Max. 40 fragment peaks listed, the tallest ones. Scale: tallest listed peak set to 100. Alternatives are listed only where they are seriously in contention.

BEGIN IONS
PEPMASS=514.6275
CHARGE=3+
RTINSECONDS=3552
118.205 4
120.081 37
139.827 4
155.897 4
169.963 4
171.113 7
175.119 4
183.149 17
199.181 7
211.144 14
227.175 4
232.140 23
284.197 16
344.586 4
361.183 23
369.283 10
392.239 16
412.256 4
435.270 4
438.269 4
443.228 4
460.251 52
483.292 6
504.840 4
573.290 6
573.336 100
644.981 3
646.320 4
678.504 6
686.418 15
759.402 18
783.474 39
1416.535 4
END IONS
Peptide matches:
- LGIQAFEPILVEGR (very strong)
Mods: none
Precursor mass error: -0.4 ppm
Matched intensity: 86%
Backbone bonds with an ion: 11 of 13
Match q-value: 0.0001
Protein: DNA-directed RNA polymerase subunit gamma (rpoC1, P74177)
Organism: Synechocystis sp.
Precursor neutral mass: 1540.861 Da
Fragment assignments: imm. F at 120.081, b2 at 171.113, y1 at 175.119, internal PI-CO at 183.149, internal IL-CO at 199.181, internal PI at 211.144, internal IL at 227.175, y2 at 232.140, b3 at 284.197, y3 at 361.183, y7 2+ at 392.239, b4 at 412.256, y4-NH3 at 443.228, y4 at 460.251, b5 at 483.292, y5 at 573.336, y6 at 686.418, b7 at 759.402, y7 at 783.474

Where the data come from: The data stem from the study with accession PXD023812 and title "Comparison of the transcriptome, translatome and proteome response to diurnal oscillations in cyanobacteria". The sample comes from Synechocystis sp. PCC 6803 substr. GT-I. Sample details: strain: PCC 6803 substrain GT-I; material: cells; medium: BG-11; setting: turbidostat photobioreactor, artificial day-night light regime, 7% CO2. Proteins were digested with trypsin. Mass spectrometer: Q Exactive HF. Fragmentation method: HCD.